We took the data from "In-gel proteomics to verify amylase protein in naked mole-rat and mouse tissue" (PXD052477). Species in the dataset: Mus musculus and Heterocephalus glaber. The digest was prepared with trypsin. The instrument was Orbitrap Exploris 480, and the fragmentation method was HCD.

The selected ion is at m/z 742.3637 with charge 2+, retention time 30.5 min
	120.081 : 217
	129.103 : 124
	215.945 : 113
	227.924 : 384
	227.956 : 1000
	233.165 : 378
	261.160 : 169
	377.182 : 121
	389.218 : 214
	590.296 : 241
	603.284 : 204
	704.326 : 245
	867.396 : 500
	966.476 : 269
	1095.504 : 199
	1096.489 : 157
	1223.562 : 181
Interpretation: FLQEVYNSNNQK
P(correct): 99%
Theoretical neutral mass: 1482.7103 Da | Error: +1.7 ppm | Share of listed intensity explained: 65% | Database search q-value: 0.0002 | Observed mass: 1482.713 Da | Order not shown by the fragments: F1-L2, S8-N9, N10-K12
Labelled peaks:
120.081,imm(F)
129.103,y1-H2O
233.165,a2
261.160,b2
377.182,internal VYN
389.218,b3
590.296,y5
603.284,y10-H2O(2+)
704.326,y6
867.396,y7
966.476,y8
1095.504,b9
1223.562,y10